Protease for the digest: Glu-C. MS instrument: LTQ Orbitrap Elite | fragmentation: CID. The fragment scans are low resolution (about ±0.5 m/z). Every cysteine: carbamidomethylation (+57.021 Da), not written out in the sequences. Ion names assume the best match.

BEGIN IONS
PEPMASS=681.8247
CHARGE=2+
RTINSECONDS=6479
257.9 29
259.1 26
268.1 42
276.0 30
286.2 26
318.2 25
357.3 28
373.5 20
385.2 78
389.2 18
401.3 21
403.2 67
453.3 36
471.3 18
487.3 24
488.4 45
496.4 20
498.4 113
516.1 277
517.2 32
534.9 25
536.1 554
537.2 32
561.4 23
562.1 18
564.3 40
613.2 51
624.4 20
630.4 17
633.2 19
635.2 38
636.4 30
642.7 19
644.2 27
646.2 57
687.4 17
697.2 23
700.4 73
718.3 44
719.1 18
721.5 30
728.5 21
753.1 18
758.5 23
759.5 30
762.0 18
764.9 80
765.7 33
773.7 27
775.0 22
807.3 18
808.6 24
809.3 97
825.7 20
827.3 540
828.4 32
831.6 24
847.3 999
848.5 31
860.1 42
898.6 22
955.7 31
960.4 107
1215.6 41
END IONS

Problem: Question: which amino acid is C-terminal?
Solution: Glutamate, symbol E.

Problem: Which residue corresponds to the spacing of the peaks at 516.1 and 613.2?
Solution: The gap amounts to 97.1; the matching residue is proline (P) at residue mass 97.1.

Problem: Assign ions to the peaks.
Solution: 257.9 = y2-H2O+, 286.2 = b3-H2O+, 385.2 = b4-H2O+, 403.2 = b4+, 516.1 = b5+, 517.2 = b5+ iso1, 536.1 = y4+, 537.2 = y4+ iso1, 613.2 = b6+, 635.2 = y5+, 809.3 = b8-H2O+, 827.3 = b8+, 828.4 = b8+ iso1, 847.3 = y7+, 848.5 = y7+ iso1, 960.4 = y8+, 1215.6 = b11+

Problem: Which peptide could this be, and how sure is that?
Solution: DTSVLPDVPYQE 0.99

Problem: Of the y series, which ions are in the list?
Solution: y4, y5, y7 and y8.

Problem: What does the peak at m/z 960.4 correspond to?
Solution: The identity of the m/z 960.4 peak is y8+: the last 8 residues (LPDVPYQE), charge 1+.

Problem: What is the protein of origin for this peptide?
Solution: Serine O-succinyltransferase (cys2, Q10341), residues 396 to 407.